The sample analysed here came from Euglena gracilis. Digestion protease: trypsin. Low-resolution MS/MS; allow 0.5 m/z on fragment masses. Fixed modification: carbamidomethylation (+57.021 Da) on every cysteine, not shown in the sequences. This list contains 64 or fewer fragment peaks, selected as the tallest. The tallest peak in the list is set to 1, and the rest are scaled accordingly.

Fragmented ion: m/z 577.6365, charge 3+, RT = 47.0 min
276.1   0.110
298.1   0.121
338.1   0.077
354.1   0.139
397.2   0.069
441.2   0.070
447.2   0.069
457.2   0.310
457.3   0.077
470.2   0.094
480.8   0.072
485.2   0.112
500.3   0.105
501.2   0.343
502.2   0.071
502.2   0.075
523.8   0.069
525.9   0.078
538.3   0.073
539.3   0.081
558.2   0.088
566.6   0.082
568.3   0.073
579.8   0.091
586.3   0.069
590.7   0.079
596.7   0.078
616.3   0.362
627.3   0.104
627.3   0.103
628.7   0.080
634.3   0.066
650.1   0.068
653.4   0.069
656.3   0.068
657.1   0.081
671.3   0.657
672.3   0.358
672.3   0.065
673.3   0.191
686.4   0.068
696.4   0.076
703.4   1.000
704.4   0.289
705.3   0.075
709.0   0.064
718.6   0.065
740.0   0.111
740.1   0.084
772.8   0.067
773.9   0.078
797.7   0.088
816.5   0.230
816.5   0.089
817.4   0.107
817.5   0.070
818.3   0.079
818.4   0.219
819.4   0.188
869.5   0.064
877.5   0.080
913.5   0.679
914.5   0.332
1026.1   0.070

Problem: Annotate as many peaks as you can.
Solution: 276.1 = y2; 616.3 = y5; 703.4 = y6; 816.5 = y7; 913.5 = y8; 457.2 = y8++; 797.7 = y14++; 354.1 = b3; 501.2 = b4; 671.3 = b6; 818.4 = b7; 558.2 = b10++; 485.2 = y4-H2O; 686.4 = y6-NH3; 653.4 = b6-H2O; 586.3 = a5; 502.2 = b4 M+1; 672.3 = b6 M+1; 704.4 = y6 M+1; 914.5 = y8 M+1

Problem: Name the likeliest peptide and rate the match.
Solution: HSEFIGFPISLQVEK, 0.99

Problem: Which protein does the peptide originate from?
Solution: Heat shock protein 90 (Q6WGI6), residues 172 to 186; the same sequence is also encoded elsewhere (other genes: 1).